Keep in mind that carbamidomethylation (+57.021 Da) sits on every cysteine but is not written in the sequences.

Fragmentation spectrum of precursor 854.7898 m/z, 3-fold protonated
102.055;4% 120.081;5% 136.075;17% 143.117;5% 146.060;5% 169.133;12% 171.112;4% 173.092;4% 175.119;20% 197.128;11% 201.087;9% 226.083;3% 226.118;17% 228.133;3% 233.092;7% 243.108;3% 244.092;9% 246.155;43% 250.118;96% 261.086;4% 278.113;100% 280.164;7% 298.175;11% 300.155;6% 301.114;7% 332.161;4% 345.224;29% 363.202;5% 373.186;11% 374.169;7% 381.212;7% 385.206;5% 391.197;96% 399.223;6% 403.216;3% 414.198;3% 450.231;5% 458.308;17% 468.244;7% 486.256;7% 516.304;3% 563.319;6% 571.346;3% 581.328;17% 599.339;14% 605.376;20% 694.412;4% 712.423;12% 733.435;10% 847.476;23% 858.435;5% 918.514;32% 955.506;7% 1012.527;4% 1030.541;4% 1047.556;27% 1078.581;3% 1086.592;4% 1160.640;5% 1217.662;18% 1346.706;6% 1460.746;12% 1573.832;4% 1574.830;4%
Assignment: NYIPVTTSLINEGLEANQFLVAR
Match confidence: 0.99
Alternatives: n/a
Modifications: none
Elemental formula: C115H184N30O36
Error: -0.5 ppm
Bonds covered: 16 of 22
Precursor neutral mass: 2561.348 Da
Order taken from the database: N1-Y2, P4-L9
Peak annotations: 175.119 -> y1, 246.155 -> y2, 345.224 -> y3, 458.308 -> y4, 605.376 -> y5, 733.435 -> y6, 847.476 -> y7, 918.514 -> y8, 1047.556 -> y9, 1160.640 -> y10, 1217.662 -> y11, 1346.706 -> y12, 1460.746 -> y13, 1573.832 -> y14, 1086.592 -> y20^2, 278.113 -> b2, 391.197 -> b3, 261.086 -> b2-NH3, 373.186 -> b3-H2O, 374.169 -> b3-NH3, 858.435 -> b8-H2O, 250.118 -> a2, 363.202 -> a3, 143.117 -> internal-GL-CO, 169.133 -> internal-PV-CO, 171.112 -> internal-GL, 173.092 -> internal-EA-CO, 197.128 -> internal-PV, 201.087 -> internal-EA, 226.083 -> internal-NE-H2O, 228.133 -> internal-IN, 243.108 -> internal-NQ, 244.092 -> internal-NE, 280.164 -> internal-PVT-H2O, 298.175 -> internal-PVT, 300.155 -> internal-EGL, 301.114 -> internal-NEG, 399.223 -> internal-PVTT, 403.216 -> internal-TTSL, 414.198 -> internal-INEG, 486.256 -> internal-PVTTS, 599.339 -> internal-PVTTSL, 102.055 -> immonium E, 120.081 -> immonium F, 136.075 -> immonium Y, 1574.830 -> y14 iso1

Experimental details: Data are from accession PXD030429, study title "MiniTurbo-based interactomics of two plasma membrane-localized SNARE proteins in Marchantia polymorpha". Sampled organism(s): Marchantia polymorpha. The study sets up miniTurbo-based proximity biotin labelling in the liverwort Marchantia polymorpha, using the plasma membrane SNARE proteins MpSYP12A and MpSYP13B as baits. Streptavidin pulldowns are compared with a Myc co-immunoprecipitation approach to identify candidate interactors of each SNARE. Digest: trypsin. Fragmentation was carried out by HCD, with Q Exactive as the instrument.